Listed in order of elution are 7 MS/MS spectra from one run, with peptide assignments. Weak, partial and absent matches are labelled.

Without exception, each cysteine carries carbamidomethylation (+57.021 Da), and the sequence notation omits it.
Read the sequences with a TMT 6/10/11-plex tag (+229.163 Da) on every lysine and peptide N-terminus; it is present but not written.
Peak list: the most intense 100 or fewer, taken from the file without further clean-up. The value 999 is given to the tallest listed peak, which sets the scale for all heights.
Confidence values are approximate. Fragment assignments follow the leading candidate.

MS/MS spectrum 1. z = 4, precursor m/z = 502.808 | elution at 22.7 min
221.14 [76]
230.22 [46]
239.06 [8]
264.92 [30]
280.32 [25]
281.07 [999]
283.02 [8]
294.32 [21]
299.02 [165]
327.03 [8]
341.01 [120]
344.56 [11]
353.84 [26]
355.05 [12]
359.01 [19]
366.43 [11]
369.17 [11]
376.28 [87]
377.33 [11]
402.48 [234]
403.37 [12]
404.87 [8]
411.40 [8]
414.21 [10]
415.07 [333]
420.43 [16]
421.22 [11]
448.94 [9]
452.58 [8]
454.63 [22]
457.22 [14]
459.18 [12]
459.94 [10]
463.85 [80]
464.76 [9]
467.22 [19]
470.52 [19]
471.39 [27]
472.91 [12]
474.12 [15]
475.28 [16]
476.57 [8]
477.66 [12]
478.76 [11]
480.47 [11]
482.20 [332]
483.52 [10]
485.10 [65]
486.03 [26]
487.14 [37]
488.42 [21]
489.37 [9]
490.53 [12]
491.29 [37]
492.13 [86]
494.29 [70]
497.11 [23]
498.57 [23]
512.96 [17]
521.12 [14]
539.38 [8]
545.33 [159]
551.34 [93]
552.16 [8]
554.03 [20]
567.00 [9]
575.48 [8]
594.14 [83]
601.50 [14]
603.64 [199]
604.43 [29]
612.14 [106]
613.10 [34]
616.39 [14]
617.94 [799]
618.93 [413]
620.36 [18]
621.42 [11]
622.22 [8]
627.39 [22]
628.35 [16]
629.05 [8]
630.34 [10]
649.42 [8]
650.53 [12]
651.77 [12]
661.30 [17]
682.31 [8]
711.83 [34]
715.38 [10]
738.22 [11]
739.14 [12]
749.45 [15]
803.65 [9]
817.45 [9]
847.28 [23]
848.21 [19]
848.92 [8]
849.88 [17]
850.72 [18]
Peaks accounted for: y1 (376.28), y2 (491.29), y6^2+ (603.64), b1^2+ (294.32), b3^2+ (402.48), y1 iso1 (377.33)
Assignment: KTDVKEEDK [firm, 99%]
Formula: C77[13C]16H158N16[15N]4O27
Explained intensity: 10%
Protein match: Histone deacetylase 2 (HDAC2, Q92769)
Species: Homo sapiens

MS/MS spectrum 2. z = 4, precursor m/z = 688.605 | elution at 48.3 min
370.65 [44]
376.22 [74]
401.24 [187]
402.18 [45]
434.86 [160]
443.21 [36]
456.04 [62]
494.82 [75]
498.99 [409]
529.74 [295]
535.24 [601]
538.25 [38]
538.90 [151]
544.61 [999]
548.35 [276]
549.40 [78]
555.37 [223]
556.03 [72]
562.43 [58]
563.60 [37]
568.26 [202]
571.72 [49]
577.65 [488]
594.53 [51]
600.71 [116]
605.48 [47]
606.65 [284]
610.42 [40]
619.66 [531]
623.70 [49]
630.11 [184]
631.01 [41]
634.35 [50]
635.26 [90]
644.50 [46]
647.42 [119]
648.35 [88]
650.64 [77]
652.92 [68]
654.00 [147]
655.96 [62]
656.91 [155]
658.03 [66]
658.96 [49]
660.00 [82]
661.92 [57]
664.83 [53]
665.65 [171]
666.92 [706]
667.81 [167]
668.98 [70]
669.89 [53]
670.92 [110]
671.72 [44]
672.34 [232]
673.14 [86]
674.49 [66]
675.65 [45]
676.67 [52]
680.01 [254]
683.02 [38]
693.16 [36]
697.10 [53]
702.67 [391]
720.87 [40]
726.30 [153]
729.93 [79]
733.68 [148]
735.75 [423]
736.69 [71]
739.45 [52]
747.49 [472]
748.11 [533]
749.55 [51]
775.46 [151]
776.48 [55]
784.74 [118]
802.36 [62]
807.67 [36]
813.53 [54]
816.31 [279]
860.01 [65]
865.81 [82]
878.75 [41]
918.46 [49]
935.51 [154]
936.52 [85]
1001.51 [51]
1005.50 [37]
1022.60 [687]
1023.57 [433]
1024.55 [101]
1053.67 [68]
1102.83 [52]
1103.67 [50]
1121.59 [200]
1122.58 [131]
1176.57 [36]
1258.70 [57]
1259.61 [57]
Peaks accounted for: y3 (401.24), y4 (548.35), y5 (647.42), y6 (775.46), y7 (935.51), y8 (1022.60), y9 (1121.59), y10 (1258.70), y10^2+ (630.11), b2 (443.21), b6 (739.45), b7^2+ (434.86), b8^2+ (498.99), b9^2+ (555.37), b10^2+ (619.66), b12^2+ (747.49), b13^2+ (816.31), b13^3+ (544.61), b14^2+ (865.81), b14^3+ (577.65), b15^3+ (606.65), b16^3+ (660.00), b17^3+ (702.67), b18^3+ (735.75), b19^3+ (784.74), y3 iso1 (402.18), y4 iso1 (549.40), y6 iso1 (776.48), y7 iso1 (936.52), y8 iso1 (1023.57), y9 iso1 (1122.58), y10 iso1 (1259.61)
Assignment: RGPAAGEQLQQQHVSCQVFPER [firm, 99%]
Formula: C114[13C]4H188N37[15N]O36S
Explained intensity: 53%
Protein match: Mitochondrial inner membrane protease ATP23 homolog (ATP23, Q9Y6H3)
Species: Homo sapiens

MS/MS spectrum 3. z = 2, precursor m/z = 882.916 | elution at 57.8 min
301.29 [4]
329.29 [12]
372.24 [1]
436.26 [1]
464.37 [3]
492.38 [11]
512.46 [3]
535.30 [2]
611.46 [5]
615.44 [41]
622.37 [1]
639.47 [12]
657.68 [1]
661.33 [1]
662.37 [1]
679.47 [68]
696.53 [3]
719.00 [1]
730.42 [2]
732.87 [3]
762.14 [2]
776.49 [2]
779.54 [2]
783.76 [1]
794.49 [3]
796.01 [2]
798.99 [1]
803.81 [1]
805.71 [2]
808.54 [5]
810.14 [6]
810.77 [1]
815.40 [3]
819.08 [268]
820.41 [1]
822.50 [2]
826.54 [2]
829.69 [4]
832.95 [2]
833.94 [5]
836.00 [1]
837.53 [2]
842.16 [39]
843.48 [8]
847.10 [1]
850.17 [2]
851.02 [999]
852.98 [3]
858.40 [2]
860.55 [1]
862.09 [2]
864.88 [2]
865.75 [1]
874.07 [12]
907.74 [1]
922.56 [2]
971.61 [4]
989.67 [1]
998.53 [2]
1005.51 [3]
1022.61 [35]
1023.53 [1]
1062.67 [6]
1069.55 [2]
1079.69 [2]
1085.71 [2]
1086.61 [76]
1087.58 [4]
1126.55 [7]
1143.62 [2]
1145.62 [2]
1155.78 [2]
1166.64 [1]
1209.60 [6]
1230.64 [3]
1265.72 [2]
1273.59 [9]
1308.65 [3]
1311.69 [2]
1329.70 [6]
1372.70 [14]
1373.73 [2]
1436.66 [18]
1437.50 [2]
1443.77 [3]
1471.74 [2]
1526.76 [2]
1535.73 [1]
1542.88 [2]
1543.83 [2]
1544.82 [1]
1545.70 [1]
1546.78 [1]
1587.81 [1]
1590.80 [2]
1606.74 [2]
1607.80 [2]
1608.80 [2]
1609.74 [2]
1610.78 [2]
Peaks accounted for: b7 (1086.61), b7 iso1 (1087.58)
Assignment: VYFGM(ox)QDGSVNM(ox)R [good, 90%]
Formula: C72[13C]4H118N19[15N]O24S2
Explained intensity: 4%
Protein match: Ribose-5-phosphate isomerase (RPIA, P49247)
Species: Homo sapiens

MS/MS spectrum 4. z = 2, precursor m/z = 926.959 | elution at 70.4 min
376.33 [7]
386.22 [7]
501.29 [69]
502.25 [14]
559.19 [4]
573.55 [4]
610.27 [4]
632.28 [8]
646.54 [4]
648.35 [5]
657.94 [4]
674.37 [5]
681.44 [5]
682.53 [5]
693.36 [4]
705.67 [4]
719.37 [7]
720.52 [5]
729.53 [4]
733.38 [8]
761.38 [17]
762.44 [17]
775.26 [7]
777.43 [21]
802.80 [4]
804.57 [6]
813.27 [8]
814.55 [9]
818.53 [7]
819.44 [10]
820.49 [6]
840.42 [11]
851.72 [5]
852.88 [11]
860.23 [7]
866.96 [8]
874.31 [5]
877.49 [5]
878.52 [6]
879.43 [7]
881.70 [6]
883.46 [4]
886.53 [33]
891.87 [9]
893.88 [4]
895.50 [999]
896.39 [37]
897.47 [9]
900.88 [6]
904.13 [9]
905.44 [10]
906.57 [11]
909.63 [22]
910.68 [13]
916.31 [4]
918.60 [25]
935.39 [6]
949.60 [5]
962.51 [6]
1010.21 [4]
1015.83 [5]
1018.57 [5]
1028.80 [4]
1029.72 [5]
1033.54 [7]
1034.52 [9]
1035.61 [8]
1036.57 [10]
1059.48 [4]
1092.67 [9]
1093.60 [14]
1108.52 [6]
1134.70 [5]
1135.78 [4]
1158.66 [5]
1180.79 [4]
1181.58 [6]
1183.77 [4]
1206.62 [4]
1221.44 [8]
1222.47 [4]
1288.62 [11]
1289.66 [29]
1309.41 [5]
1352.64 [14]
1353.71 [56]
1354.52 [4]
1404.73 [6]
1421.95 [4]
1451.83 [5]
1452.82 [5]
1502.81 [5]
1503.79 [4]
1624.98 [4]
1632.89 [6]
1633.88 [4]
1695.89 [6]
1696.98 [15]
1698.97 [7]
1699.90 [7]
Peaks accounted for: b3 (501.29), b3 iso1 (502.25)
Assignment: GVDMEGSQM(ox)TGINLR [tentative, 40%]; or GVDM(ox)EGSQMTGINLR [speculative, 20%]

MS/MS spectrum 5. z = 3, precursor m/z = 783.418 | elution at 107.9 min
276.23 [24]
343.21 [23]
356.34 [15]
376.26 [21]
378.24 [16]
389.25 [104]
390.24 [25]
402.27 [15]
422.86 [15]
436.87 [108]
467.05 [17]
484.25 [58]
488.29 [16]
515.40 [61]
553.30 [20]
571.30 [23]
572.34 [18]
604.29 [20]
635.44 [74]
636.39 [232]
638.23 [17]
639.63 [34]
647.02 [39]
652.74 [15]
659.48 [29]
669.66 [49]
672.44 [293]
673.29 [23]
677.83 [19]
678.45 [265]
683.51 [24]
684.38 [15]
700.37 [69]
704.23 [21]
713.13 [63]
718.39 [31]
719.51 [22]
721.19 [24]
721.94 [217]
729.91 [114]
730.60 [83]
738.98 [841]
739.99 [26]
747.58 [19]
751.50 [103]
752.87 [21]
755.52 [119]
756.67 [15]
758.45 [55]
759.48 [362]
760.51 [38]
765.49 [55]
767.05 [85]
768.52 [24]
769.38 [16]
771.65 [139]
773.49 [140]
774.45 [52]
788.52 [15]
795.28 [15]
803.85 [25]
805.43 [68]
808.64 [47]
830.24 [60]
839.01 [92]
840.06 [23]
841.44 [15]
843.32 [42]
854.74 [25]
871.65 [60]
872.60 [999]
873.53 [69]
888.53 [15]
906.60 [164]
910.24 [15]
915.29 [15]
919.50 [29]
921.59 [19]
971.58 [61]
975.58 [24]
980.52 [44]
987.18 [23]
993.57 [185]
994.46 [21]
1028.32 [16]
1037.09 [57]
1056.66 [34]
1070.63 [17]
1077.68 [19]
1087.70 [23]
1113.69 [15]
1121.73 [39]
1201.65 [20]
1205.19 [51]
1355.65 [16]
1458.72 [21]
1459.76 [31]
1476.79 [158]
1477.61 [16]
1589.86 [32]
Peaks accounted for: y2 (276.23), y3 (389.25), y6 (672.44), y7 (759.48), y8 (906.60), y9 (993.57), y10 (1121.73), y12^2+ (647.02), y14 (1476.79), y14^2+ (738.98), b3 (515.40), b5 (659.48), b6 (773.49), b7 (872.60), b7^2+ (436.87), b9 (1056.66), b10 (1113.69), b12^2+ (678.45), b13^2+ (721.94), b14 (1589.86), b15^2+ (839.01), b18^2+ (980.52), b19^2+ (1037.09), b20^2+ (1087.70), y9-18 (975.58), y14-17 (1459.76), y14-18^2+ (729.91), b6-18 (755.52), b18-18^2+ (971.58), y3 iso1 (390.24), y6 iso1 (673.29), b6-18 iso1 (756.67), y7 iso1 (760.51), b6 iso1 (774.45), b7 iso1 (873.53), y9 iso1 (994.46), y14 iso1 (1477.61)
Assignment: TAIGSNVPSGNQSFSPSVITR [firm, 99%]
Formula: C98[13C]4H167N28[15N]O34
Explained intensity: 68%
Protein match: Activating transcription factor 7-interacting protein 2 (ATF7IP2, Q5U623)
Species: Homo sapiens

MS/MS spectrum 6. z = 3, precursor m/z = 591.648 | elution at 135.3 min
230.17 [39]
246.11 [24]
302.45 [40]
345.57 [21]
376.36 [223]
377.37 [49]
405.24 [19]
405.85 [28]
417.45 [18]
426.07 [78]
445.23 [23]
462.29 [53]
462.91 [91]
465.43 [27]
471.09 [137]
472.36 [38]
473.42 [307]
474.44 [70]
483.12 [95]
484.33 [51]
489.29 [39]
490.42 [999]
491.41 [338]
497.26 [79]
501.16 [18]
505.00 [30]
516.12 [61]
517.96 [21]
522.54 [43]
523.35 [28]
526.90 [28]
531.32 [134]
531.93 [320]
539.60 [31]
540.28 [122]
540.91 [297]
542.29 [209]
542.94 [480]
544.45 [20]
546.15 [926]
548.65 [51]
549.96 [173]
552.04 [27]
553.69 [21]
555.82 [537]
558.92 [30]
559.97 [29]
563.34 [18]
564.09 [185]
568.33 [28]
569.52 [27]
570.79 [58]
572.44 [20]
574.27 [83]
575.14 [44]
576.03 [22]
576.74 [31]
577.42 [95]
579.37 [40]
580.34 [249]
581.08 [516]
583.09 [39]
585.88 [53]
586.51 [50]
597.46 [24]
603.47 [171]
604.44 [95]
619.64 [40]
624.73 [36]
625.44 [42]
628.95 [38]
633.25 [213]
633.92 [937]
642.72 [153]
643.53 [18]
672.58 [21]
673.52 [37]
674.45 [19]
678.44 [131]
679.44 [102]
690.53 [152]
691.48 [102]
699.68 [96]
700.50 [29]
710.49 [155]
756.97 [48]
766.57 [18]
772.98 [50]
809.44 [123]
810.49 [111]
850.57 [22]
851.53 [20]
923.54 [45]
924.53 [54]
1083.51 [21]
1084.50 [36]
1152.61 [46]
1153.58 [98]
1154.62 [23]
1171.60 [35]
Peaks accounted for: y1 (376.36), y2 (490.42), y3 (603.47), y4 (690.53), y5 (850.57), y6^2+ (483.12), b3 (579.37), b4 (678.44), b5 (809.44), b6 (923.54), b6^2+ (462.29), b7 (1083.51), b7^2+ (542.29), b9^2+ (642.72), b10^2+ (699.68), y2-18 (472.36), y4-17 (673.52), b8-18 (1152.61), b8-17 (1153.58), y1 iso1 (377.37), y2 iso1 (491.41), y4-17 iso1 (674.45), b8-17 iso1 (1154.62)
Assignment: AMFVMNCSINK [firm, 99%]
Formula: C71[13C]8H131N17[15N]2O20S3
Explained intensity: 28%
Protein match: E2F-associated phosphoprotein (EAPP, Q56P03)
Species: Homo sapiens

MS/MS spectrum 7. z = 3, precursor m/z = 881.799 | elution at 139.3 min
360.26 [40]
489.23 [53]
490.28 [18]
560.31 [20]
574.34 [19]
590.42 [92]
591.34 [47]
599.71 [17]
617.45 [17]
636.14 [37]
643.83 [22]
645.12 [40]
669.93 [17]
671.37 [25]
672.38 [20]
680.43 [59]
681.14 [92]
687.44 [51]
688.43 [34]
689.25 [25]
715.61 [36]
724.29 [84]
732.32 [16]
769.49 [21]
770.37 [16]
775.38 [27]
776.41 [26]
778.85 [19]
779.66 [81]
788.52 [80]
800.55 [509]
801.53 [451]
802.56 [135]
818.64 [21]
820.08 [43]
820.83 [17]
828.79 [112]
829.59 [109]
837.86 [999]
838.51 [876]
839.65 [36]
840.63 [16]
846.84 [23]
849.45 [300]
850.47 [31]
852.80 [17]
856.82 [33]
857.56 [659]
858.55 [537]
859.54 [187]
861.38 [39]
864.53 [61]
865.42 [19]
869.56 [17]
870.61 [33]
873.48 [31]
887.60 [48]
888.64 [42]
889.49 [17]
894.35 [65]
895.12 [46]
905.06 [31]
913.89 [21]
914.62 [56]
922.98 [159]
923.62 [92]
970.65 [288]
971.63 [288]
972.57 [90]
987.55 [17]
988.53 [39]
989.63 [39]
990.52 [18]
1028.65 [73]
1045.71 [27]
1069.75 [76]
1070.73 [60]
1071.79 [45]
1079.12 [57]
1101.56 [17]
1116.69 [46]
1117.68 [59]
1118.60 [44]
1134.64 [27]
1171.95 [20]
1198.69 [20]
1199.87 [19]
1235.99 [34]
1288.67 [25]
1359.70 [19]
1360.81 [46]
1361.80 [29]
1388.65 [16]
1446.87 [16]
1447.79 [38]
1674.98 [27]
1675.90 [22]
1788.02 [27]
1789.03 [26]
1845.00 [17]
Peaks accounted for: y3 (360.26), y4 (489.23), y5 (590.42), y8 (857.56), y9 (970.65), y10 (1069.75), b4 (687.44), b6 (887.60), b7 (988.53), b8 (1116.69), b10 (1288.67), b11^2+ (680.43), b12 (1446.87), b12^2+ (724.29), b14^2+ (837.86), y7 or b5 (800.55), y16^2+ or b14-18^2+ (828.79), y4 iso1 (490.28), y5 iso1 (591.34), y10 iso1 (1070.73)
Assignment: SEQLLSTQGDASQVIGPLTEGQR [firm, 99%]
Formula: C108[13C]4H188N31[15N]O41
Explained intensity: 38%
Protein match: Conserved oligomeric Golgi complex subunit 5 (COG5, Q9UP83)
Species: Homo sapiens

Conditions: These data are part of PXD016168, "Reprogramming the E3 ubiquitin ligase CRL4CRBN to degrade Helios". Sample source (organism): Homo sapiens. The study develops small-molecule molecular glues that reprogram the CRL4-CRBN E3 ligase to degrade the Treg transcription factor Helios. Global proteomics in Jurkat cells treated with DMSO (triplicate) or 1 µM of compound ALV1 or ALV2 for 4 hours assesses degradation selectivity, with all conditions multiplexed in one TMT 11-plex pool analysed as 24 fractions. Experimental condition: run type: fraction series; strain: Jurkat; material: cells; health: T-cell acute lymphoblastic leukemia cell line; time: 4 hours; tmt channels: vehicle (DMSO) x3, ALV1 1 µM, ALV2 1 µM; fraction: 14. Proteins were proteolysed with trypsin. Acquisition details: instrument Orbitrap Fusion Lumos, fragmentation CID. Fragment tolerance: 0.5 m/z.